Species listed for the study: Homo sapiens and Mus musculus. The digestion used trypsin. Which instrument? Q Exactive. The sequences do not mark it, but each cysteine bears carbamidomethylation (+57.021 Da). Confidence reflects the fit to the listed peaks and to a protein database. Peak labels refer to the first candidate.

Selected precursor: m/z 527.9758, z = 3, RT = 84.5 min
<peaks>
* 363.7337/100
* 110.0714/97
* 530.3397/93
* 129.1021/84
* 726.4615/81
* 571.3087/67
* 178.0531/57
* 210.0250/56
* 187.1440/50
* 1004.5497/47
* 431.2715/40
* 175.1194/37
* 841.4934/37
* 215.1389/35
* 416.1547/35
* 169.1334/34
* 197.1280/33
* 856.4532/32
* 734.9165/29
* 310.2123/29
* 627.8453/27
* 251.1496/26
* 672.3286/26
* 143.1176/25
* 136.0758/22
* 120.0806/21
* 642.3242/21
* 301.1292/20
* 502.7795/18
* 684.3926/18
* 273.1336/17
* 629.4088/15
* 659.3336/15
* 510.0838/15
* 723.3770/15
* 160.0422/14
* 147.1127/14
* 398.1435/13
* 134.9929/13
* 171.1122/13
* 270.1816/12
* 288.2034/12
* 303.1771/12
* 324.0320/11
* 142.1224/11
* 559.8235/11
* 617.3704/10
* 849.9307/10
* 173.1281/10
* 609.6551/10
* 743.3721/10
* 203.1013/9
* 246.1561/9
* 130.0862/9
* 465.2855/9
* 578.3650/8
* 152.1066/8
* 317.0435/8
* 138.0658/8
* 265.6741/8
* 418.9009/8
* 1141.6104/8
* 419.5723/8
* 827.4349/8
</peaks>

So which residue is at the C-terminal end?
Arginine, i.e. R.

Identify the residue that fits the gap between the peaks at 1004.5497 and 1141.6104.
Difference 137.0607, in line with histidine (H) (residue mass 137.0589).

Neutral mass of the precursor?
The expression (m/z − 1.00728) × 3 evaluates to 1580.906 Da.

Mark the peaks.
175.1194,y(1) +R
303.1771,y(2) +Q
431.2715,y(3) +K
530.3397,y(4) +V
265.6741,y(4)^2
629.4088,y(5) +V
726.4615,y(6) +P
363.7337,y(6)^2
841.4934,y(7) +D
1004.5497,y(8) +Y
502.7795,y(8)^2
1141.6104,y(9) +H
571.3087,y(9)^2
627.8453,y(10)^2 +L
418.9009,y(10)^3
684.3926,y(11)^2 +L
734.9165,y(12)^2 +T
215.1389,b(2) +LT
578.3650,b(5) +LLH
856.4532,b(7) +YD
197.1280,b(2)-H2O
310.2123,b(3)-H2O
187.1440,a(2)
251.1496,internal LH
273.1336,internal HY-CO
301.1292,internal HY
416.1547,internal HYD
110.0714,imm H
136.0758,imm Y

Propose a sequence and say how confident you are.
1. LTLLHYDPVVKQR (99%)